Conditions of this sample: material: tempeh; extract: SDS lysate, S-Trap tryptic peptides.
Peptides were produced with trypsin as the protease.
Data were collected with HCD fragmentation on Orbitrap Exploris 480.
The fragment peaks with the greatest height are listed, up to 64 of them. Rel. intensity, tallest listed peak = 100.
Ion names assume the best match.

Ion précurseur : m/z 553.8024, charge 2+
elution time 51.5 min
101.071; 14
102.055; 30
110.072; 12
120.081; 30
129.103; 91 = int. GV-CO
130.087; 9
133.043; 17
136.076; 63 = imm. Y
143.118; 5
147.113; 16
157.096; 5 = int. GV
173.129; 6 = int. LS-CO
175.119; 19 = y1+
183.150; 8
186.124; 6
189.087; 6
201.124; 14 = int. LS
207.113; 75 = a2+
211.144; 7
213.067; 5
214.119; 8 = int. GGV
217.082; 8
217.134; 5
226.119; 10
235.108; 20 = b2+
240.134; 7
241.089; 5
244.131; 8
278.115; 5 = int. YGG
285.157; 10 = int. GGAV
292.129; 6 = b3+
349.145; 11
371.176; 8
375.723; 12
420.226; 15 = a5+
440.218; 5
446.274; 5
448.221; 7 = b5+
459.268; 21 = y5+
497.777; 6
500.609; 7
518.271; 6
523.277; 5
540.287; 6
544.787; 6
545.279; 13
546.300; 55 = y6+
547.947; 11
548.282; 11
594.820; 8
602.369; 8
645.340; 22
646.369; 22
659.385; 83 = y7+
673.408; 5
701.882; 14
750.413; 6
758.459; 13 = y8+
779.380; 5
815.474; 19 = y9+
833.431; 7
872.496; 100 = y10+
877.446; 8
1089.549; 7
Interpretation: AYGGVLSGGAVR, probability 99%
PTMs: none
Formula: C48H79N15O15
Matched intensity: 60%
Measured neutral mass: 1105.590 Da
Order taken from the database: A1-Y2, G8-V11